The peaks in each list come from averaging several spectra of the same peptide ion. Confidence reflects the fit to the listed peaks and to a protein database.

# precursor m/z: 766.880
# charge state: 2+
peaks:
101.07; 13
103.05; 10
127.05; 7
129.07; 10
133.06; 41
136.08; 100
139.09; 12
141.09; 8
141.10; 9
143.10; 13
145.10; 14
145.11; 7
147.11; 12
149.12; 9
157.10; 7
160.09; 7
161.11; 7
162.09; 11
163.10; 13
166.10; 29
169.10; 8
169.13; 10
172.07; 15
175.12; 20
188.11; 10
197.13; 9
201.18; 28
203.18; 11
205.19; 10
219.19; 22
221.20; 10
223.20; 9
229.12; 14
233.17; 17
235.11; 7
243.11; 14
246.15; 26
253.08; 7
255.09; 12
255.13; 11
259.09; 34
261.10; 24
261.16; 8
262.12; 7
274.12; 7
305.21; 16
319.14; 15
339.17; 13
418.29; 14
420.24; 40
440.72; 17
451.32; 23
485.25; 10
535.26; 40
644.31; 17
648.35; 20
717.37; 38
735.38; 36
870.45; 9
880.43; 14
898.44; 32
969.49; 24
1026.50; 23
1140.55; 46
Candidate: (+304.21)-N(+0.98)DLSYAGNFLN (99%)
Mods: an iTRAQ 8-plex tag on the N-terminus and deamidation on N1; Explained intensity: 55%; Source protein: Citrate synthase (gltA, P0ABH7); Taxon: Escherichia coli; Residues the ladder does not order: none
Assigned peaks:
AG-CO internal 101.07
AG internal 129.07
y1 133.06
imm(Y) 136.08
GN internal 172.07
y2-NH3 229.12
FL-CO internal 233.17
YA internal 235.11
AGN internal 243.11
y2 246.15
FL internal 261.16
NF internal 262.12
whole tag 305.21
GNF internal 319.14
b1 420.24
b2 535.26
b3 648.35
b4-H2O 717.37
b4 735.38
a5 870.45
b5-H2O 880.43
b5 898.44
b6 969.49
b7 1026.50
b8 1140.55

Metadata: Taxon: Escherichia coli. The peptide ions were fragmented by HCD.